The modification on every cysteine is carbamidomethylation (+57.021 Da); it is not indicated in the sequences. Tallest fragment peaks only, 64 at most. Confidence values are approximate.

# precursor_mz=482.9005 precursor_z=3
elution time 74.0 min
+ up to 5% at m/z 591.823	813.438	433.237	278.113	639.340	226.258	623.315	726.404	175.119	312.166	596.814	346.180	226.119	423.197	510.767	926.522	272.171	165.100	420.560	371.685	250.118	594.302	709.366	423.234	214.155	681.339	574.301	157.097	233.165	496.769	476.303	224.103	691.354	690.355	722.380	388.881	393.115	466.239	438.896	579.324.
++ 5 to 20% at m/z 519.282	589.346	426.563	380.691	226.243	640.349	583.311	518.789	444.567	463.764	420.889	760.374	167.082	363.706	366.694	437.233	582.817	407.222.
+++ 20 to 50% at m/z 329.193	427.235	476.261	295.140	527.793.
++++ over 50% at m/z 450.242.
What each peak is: [(175.12, "y(1)"), (329.19, "y(3)"), (165.10, "y(3)²⁺"), (476.26, "y(4)"), (589.35, "y(5)"), (726.40, "y(6)"), (363.71, "y(6)²⁺"), (813.44, "y(7)"), (407.22, "y(7)²⁺"), (926.52, "y(8)"), (463.76, "y(8)²⁺"), (527.79, "y(9)²⁺"), (591.82, "y(10)²⁺"), (640.35, "y(11)²⁺"), (427.24, "y(11)³⁺"), (393.12, "b(3)"), (312.17, "y(3)-NH3"), (518.79, "y(9)-H2O²⁺"), (519.28, "y(9)-NH3²⁺"), (582.82, "y(10)-H2O²⁺"), (583.31, "y(10)-NH3²⁺"), (167.08, "b(2)-H3PO4"), (295.14, "b(3)-H3PO4"), (423.20, "b(4)-H3PO4"), (623.32, "b(6)-H3PO4"), (760.37, "b(7)-H3PO4"), (380.69, "b(7)-H3PO4²⁺"), (437.23, "b(8)-H3PO4²⁺"), (510.77, "b(9)-H3PO4²⁺"), (450.24, "precursor-H3PO4³⁺"), (226.12, "PQ internal"), (466.24, "QLSH internal"), (691.35, "PQQLSH internal")]
Candidates, best first:
* S[Phospho]PQQLSHLFPGR: confident, 99%
Modified residues: phosphorylation on S1; Mass error: -1.4 ppm; Bond coverage: 10 of 11; Observed mass: 1445.680 Da

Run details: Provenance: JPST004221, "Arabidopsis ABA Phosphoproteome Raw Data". Taxonomy: Arabidopsis thaliana. The sample: strain: Col-0; genotype: wild type; material: root; treatment: abscisic acid (ABA); dose: 50 µM; time: 0 min; extract: phosphopeptide enrichment (HAMMOC). Proteolysis: trypsin. Precursors were fragmented using HCD; instrument: Q Exactive.